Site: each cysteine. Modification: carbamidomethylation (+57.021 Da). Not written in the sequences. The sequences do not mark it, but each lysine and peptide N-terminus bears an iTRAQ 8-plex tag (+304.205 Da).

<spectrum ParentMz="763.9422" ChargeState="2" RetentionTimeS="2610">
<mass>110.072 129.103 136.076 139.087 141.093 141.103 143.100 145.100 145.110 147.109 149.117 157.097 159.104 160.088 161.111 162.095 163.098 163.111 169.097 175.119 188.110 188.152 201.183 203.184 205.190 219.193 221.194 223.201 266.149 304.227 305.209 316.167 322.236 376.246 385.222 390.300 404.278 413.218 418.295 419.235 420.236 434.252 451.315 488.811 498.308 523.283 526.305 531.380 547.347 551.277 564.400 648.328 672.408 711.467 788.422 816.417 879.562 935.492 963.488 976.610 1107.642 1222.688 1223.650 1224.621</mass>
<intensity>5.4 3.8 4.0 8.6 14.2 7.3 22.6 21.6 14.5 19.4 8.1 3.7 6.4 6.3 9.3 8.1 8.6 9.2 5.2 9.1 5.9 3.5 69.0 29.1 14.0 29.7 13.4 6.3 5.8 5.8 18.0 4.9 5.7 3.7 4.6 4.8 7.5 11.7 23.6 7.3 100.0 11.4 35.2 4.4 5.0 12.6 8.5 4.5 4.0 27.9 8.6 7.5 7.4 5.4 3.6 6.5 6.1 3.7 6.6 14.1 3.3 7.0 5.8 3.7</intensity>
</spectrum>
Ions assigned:
- internal-PPA, 266.149
- tag ion, 305.209
- internal-PAF, 316.167
- internal-PPAF, 413.218
- b_1, 420.236
- y_1, 451.315
- y_6(2+), 488.811
- a_2, 523.283
- b_2, 551.277
- y_2, 564.400
- b_3, 648.328
- y_3, 711.467
- a_5, 788.422
- b_5, 816.417
- y_5, 879.562
- a_6, 935.492
- b_6, 963.488
- y_6, 976.610
- y_7, 1107.642
Potential peptides:
- DMPPAFIK, probability 0.99
Modified residues: only the fixed ones | Formula: C57[13C]14H115N15[15N]2O17S | Monoisotopic mass: 1525.8788 Da | Explained intensity: 37% | From protein: Vinculin (VCL, P18206) | Protein positions: 73-80 | Protein's organism: Homo sapiens | Measured neutral mass: 1525.870 Da

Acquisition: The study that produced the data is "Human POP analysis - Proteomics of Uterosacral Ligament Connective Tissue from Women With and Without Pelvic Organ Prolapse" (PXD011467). Organism of origin: Homo sapiens. Recorded for this sample: material: uterosacral ligament connective tissue. Peptides were generated by digestion with trypsin. Instrument: Q Exactive.